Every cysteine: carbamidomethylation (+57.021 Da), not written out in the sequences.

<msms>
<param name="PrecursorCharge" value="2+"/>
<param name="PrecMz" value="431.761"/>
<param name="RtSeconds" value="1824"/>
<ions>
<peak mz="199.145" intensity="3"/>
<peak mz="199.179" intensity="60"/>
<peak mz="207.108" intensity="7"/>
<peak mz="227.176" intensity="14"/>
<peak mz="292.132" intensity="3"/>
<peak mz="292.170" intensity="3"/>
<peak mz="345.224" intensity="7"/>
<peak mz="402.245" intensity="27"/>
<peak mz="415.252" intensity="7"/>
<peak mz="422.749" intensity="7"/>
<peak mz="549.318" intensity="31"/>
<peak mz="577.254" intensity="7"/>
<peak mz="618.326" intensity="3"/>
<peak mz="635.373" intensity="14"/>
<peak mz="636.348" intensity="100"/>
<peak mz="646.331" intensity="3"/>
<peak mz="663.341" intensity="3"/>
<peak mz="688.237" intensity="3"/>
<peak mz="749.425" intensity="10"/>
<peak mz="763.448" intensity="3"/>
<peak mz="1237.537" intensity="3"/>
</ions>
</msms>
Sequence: LLSFGLGR
Chance of being right: 0.99
Matched intensity: 82%; Cleavages seen: 5 of 7; Neutral mass: 861.507 Da; Order not shown by the fragments: L6-R8
Peak identities: 199.179 is a2, 227.176 is b2, 292.132 is int. SFG, 345.224 is y3, 402.245 is y4, 422.749 is precursor-H2O^2+, 549.318 is y5, 618.326 is y6-H2O, 636.348 is y6, 749.425 is y7

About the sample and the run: Origin (species): Cicer arietinum. Phosphoproteome study of chickpea seeds across three sequential developmental phases (nutrient synthesis, accumulation and utilization), spanning the photoheterotrophic developing seed to mature and germinating seeds. TiO2-enriched phosphopeptides from each phase were analysed in triplicate. The proteins underwent trypsin digestion. The instrument in this experiment was TripleTOF 6600.